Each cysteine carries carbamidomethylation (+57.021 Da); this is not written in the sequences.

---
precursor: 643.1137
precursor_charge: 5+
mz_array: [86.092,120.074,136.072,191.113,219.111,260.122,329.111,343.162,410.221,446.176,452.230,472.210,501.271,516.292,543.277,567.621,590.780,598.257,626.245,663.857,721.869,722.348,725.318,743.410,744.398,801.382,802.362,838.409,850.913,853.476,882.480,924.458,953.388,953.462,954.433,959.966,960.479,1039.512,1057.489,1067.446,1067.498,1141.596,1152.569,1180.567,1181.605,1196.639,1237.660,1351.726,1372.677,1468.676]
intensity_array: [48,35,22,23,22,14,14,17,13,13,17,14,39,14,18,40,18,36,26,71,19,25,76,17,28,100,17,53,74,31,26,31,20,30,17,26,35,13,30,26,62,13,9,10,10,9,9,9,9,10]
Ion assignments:
  452.230 y3 +NYR
  1057.489 y8
  663.857 y10^2+ +IR
  801.382 y12^2+ +CD
  850.913 y13^2+ +V
  567.621 y13^3+
  924.458 y14^2+ +F
  959.966 y15^2+ +A
  626.245 b5
  725.318 b6 +V
  838.409 b7 +L
  1180.567 b10 +DNL
  590.780 b10^2+
  472.210 y7-NH3^2+
  1039.512 y8-H2O
  598.257 a5
  1152.569 a10
  343.162 internal LDN
Candidate: [Gln->pyro-Glu]-QNRDEVLDNLLAFVCDIRPEIHENYR 90%
Modified residues: cyclisation to pyroglutamate on the N-terminus; Calculated monoisotopic mass: 3210.5516 Da; Mass error: -6.1 ppm; Share of listed intensity explained: 49%; Backbone bonds with an ion: 11 of 25; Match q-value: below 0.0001; From protein: V-type proton ATPase subunit G 1 (ATP6V1G1, O75348); Precursor neutral mass: 3210.532 Da; Order not fixed by the main ion series: Q1-E5, D8-L10, C15-D16, I17-R18, P19-E23, N24-R26

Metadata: Sample source (organism): Homo sapiens. Digestion protease: trypsin. The spectra were recorded on TripleTOF 5600.